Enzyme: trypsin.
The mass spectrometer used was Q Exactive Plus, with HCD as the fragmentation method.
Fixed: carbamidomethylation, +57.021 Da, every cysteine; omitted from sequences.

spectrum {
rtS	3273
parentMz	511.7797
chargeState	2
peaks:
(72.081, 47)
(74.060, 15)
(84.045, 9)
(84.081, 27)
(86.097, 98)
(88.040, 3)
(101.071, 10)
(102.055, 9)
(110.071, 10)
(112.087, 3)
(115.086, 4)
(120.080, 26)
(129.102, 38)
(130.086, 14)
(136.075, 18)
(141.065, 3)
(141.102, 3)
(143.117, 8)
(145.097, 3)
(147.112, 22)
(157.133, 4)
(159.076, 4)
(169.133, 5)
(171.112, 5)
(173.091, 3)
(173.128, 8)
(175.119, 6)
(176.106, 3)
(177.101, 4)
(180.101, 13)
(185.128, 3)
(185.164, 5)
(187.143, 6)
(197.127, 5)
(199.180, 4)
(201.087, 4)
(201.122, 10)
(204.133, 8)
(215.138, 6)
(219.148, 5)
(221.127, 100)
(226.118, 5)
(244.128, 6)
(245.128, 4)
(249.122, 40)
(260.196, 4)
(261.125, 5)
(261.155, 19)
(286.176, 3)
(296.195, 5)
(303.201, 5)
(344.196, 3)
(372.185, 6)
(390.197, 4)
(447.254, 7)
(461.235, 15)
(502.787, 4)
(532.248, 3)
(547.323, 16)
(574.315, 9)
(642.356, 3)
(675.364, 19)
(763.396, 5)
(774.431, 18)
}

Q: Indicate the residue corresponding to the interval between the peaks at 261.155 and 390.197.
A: Measured gap 129.042 versus residue mass 129.043: a match to glutamate (E).

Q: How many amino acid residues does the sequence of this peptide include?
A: It contains 9 residues.

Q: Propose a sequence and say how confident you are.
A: TFVTIAENK
Certainty: near certain

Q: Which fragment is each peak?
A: a2 = 221.127, immonium L/I = 86.097, immonium V = 72.081, b2 = 249.122, y1-H2O = 129.102, immonium K-NH3 = 84.081, immonium F = 120.080, y1 = 147.112, y2 = 261.155, y6 = 675.364, y7 = 774.431, a1 = 74.060, y4 = 461.235, y1-NH3 = 130.086, int(VT) = 201.122, immonium E = 102.055, immonium E-H2O = 84.045, y5 = 574.315, int(VT-CO) = 173.128, int(TI) = 215.138, int(TI-CO) = 187.143, y3-H2O = 372.185, y2-NH3 = 244.128, int(TI-H2O) = 197.127, y3 = 390.197, int(AE) = 201.087, int(IA-CO) = 157.133, int(AE-CO) = 173.091, int(IA) = 185.128, int(TIA) = 286.176

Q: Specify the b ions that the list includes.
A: b2.

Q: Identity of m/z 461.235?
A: Assignment for m/z 461.235: y4, i.e. the last 4 residues (AENK), charge 1+.

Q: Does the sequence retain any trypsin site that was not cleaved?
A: No.